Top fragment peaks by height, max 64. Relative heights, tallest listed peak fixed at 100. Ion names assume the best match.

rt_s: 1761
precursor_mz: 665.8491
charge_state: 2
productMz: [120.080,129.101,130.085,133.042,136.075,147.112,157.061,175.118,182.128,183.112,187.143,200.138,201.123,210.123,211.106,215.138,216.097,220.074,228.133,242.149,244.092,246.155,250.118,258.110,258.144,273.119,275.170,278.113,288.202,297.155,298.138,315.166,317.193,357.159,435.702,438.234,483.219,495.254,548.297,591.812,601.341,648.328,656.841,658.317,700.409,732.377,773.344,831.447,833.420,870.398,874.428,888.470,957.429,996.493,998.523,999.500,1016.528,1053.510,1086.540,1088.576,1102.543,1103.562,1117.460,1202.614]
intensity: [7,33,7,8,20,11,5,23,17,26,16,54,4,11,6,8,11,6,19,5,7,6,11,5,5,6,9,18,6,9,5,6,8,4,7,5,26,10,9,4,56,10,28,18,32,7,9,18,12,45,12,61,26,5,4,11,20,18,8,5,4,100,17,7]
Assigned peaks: 175.118 = y1 +R, 246.155 = y2 +A, 317.193 = y3 +A, 601.341 = y6 +GQV, 700.409 = y7 +V, 831.447 = y8 +M, 888.470 = y9 +G, 1016.528 = y10 +Q, 1103.562 = y11 +S, 228.133 = b2 +QV, 315.166 = b3 +S, 999.500 = y10-NH3, 1086.540 = y11-NH3, 210.123 = b2-H2O, 211.106 = b2-NH3, 297.155 = b3-H2O, 298.138 = b3-NH3, 483.219 = b5-NH3, 996.493 = b10-H2O, 200.138 = a2, 656.841 = precursor-H2O^2, 216.097 = internal-SQ, 242.149 = internal-VAA, 273.119 = internal-SQG
Interpretation: QVSQGMVGQVAAR
Estimated confidence: 99%
Close rivals: none found
Mods: none; Molecular formula: C54H95N19O18S; Bonds covered: 9 of 12; Residues whose order the peaks leave open: Q1-V2, G8-V10

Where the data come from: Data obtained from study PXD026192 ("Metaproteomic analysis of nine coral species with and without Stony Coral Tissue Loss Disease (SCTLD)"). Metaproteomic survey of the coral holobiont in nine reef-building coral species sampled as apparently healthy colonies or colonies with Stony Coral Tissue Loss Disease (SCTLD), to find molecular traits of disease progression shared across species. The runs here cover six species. Sample details: organism: Dichocoenia stokesii; material: coral nubbin (tissue with skeleton). Proteins were subjected to digestion with trypsin. Mass spectrometer: Orbitrap Fusion Lumos.